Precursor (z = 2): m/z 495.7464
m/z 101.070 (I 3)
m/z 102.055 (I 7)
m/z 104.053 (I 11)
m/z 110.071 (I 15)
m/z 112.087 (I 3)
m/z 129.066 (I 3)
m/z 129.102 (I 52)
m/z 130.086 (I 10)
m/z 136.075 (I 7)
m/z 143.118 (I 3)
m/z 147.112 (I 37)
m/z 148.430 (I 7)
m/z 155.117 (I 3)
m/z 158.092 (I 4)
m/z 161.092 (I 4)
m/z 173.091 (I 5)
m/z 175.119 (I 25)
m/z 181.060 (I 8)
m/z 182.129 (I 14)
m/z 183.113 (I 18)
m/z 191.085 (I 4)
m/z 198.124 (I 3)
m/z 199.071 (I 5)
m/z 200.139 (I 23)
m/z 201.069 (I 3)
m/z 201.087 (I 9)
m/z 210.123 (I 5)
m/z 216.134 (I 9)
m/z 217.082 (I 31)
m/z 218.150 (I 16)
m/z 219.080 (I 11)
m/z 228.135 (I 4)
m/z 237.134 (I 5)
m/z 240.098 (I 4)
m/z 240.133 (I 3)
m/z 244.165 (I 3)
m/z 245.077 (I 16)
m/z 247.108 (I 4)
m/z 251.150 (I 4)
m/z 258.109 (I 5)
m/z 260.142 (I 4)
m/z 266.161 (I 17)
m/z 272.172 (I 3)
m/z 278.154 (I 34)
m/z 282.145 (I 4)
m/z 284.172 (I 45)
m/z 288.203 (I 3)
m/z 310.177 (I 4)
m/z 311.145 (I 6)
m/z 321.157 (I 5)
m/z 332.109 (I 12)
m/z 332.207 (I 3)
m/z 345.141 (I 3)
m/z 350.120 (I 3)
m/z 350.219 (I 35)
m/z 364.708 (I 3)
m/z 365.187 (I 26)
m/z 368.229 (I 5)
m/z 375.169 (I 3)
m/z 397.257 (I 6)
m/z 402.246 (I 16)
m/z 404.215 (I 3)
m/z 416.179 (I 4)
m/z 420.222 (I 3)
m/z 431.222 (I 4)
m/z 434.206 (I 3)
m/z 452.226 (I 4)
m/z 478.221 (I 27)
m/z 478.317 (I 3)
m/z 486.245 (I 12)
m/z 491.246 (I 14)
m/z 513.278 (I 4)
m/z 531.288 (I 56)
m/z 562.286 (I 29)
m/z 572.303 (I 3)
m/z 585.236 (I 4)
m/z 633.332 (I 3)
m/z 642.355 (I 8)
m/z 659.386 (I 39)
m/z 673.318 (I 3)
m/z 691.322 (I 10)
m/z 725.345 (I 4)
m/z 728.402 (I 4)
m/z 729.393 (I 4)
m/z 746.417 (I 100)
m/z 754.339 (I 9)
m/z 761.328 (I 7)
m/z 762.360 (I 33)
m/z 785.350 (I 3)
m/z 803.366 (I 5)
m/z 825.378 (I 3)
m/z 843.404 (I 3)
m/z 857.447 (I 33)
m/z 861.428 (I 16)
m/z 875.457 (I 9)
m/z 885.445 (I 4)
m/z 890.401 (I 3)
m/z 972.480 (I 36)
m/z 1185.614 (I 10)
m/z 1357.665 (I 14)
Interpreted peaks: y1 +R = 175.119, y2 +I = 288.203, y3 +N = 402.246, y4 +E = 531.288, y5 +K = 659.386, y6 +S = 746.417, y7 +E = 875.457, b2 +DE = 245.077, b3 +S = 332.109, y1-NH3 = 158.092, y4-H2O = 513.278, y5-NH3 = 642.355, y6-H2O = 728.402, y6-NH3 = 729.393, y6-H2O(2+) = 364.708, y7-H2O = 857.447, a2 = 217.082, imm. E = 102.055, imm. R-NH3 = 112.087
Assignment: DESKENIR
Estimated confidence: 99%
Formula: C39H67N13O17
Precursor mass error: +0.5 ppm
Matched intensity: 32%
Bonds covered: 7 of 7
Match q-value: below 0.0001

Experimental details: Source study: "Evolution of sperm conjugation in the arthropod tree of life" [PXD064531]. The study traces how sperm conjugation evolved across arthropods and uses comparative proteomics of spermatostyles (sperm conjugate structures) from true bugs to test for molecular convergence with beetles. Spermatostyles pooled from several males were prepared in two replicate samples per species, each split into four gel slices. The sample: organism: Cuerna striata; material: spermatostyles (pooled from several males); extract: SDS-PAGE gel slice, in-gel tryptic digest; fraction: gel slice 2. The proteins underwent trypsin digestion. Mass spectrometer: Orbitrap Fusion Lumos.